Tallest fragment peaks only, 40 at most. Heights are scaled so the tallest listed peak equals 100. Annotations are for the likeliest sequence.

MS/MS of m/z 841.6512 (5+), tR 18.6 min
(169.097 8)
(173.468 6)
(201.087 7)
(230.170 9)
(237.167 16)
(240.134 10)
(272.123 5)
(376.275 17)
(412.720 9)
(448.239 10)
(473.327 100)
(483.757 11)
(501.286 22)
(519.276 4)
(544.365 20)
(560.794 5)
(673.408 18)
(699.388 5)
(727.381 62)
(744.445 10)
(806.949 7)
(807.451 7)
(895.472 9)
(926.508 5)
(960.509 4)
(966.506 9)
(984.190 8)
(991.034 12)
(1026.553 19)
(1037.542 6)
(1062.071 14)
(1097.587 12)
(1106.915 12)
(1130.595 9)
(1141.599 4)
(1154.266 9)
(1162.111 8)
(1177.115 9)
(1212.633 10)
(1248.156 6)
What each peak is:
y1+ +K[TMT6plex]: 376.275
y2+ +P: 473.327
y2++: 237.167
y3+ +A: 544.365
y4+ +E: 673.408
y5+ +A: 744.445
b3+ +[TMT6plex]-AAE: 501.286
b5+ +PE: 727.381
b7+ +PA: 895.472
b8+ +A: 966.506
b9+ +A: 1037.542
b22+++: 960.509
b23+++ +A: 984.190
b27+++: 1106.915
b28+++ +A: 1130.595
b29+++ +A: 1154.266
a5+: 699.388
int. PA: 169.097
int. AE: 201.087
int. PAA: 240.134
int. EAA: 272.123
cleaved tag: 230.170
Peptide matches: {"[TMT6plex]-AAEPEPAAATEAPAEEAK[TMT6plex]K[TMT6plex]EEAAPAAEAAAEAPK[TMT6plex]": "fairly high, 90%"}
Modified residues: a TMT 6/10/11-plex tag on the N-terminus, a TMT 6/10/11-plex tag on K18, a TMT 6/10/11-plex tag on K19 and a TMT 6/10/11-plex tag on K34
Calculated monoisotopic mass: 4203.2358 Da
Precursor error: -3.9 ppm
Protein's organism: Chaetomium thermophilum

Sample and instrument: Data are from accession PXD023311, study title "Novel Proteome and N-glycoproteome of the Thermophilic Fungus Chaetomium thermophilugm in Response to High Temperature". The analysed material came from Thermochaetoides thermophila. Recorded for this sample: strain: CGMCC 3.17990; material: mycelium; medium: CCM medium; time: 3 days growth; temperature: 30, 50 and 55 °C mixed in one TMT set; fraction: 1. Proteins were digested with trypsin. MS/MS on Q Exactive Plus, fragmentation by HCD.